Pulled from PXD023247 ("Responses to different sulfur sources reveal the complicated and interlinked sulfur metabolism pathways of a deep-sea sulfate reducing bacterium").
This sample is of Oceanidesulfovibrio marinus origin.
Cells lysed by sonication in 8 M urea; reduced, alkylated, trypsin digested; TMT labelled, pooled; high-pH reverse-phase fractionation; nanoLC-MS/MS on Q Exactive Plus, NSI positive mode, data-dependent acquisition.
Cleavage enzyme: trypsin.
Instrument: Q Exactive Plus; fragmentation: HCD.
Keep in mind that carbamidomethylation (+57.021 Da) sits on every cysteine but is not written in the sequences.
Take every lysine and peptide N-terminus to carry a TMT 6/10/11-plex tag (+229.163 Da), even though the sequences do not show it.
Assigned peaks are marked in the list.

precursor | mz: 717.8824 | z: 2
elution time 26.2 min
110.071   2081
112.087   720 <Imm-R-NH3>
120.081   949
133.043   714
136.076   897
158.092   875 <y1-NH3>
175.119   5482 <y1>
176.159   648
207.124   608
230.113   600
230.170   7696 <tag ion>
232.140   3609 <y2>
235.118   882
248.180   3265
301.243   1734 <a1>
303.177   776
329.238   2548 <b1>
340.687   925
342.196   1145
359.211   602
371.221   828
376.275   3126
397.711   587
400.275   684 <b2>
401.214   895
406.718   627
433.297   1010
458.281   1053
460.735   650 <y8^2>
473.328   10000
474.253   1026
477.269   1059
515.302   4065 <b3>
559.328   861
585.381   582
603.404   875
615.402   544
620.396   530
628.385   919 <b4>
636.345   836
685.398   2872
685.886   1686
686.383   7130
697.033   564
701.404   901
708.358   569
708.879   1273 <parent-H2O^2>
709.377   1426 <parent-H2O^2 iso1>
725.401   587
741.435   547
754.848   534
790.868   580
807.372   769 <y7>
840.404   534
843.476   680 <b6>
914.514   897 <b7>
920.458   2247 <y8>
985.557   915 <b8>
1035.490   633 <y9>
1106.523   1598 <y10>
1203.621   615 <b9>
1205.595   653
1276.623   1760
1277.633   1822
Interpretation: VADISQAAW(+31.99)GR
Reliability: 90%
Modifications: dioxidation on W9
Elemental formula: C59[13C]4H100N17[15N]O20
Theoretical neutral mass: 1433.7466 Da
Precursor mass error: +2.6 ppm
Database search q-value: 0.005
Protein match: Adenosylhomocysteinase (ahcY, A0A6P1ZNC1)
Residues: 17-27